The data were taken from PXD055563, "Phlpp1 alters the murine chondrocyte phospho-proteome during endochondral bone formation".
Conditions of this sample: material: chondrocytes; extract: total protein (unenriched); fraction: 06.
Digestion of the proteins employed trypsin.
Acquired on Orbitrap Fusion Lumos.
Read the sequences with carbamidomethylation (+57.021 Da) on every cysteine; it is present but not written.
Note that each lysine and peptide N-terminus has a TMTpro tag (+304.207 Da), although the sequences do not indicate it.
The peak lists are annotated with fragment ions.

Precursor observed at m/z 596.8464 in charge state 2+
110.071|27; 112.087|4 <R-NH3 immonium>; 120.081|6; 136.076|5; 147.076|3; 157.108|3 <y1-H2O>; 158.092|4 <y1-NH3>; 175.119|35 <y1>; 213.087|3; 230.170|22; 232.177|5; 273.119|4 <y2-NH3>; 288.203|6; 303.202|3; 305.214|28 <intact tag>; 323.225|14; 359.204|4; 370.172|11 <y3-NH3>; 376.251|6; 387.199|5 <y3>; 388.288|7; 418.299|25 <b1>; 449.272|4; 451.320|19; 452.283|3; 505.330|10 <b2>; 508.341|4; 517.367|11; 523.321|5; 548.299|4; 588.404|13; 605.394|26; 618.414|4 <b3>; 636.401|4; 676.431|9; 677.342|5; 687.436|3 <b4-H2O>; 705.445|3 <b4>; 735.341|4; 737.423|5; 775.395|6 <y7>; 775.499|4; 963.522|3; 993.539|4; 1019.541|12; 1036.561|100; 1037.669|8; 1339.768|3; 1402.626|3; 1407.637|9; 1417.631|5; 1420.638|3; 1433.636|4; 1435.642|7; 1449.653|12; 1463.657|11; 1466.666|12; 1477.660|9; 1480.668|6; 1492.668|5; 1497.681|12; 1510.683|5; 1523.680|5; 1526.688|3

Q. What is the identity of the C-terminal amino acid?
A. Arginine, written R.

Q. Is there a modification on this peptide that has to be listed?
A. Negative.

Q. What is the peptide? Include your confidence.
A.
  LSISTPDR, probability 0.99

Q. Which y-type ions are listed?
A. y1, y3 and y7.